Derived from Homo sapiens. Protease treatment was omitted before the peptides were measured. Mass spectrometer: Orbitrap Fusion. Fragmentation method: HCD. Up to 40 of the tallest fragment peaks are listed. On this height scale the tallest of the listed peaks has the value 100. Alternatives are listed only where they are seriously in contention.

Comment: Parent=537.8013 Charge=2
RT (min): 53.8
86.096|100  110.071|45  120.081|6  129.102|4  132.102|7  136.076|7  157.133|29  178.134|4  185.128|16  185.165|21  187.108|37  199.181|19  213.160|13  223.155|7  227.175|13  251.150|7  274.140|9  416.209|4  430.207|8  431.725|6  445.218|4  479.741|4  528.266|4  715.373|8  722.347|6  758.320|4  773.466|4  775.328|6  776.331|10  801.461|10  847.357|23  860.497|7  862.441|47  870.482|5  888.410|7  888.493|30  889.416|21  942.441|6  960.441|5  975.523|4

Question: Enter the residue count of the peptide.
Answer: Residue count: 10.

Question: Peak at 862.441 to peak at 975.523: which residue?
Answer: Between the peaks lies a gap of 113.082, matching leucine or isoleucine (L/I), for which the residue mass is 113.084.

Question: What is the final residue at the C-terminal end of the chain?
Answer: It is alanine (A).

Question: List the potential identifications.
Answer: VLFGREVSPA (near certain)

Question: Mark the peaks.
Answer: 86.096 is imm L/I, 862.441 is y8, 187.108 is y2, 888.493 is b8, 185.165 is a2, 213.160 is b2, 801.461 is b7, 274.140 is y3, 715.373 is y7, 860.497 is a8, 431.725 is y8²⁺, 120.081 is imm F, 870.482 is b8-H2O, 975.523 is y9, 773.466 is a7

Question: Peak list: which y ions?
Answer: y2, y3, y7, y8 and y9.

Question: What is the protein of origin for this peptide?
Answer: Prenylated Rab acceptor protein 1 (RABAC1, Q9UI14), residues 120 to 129.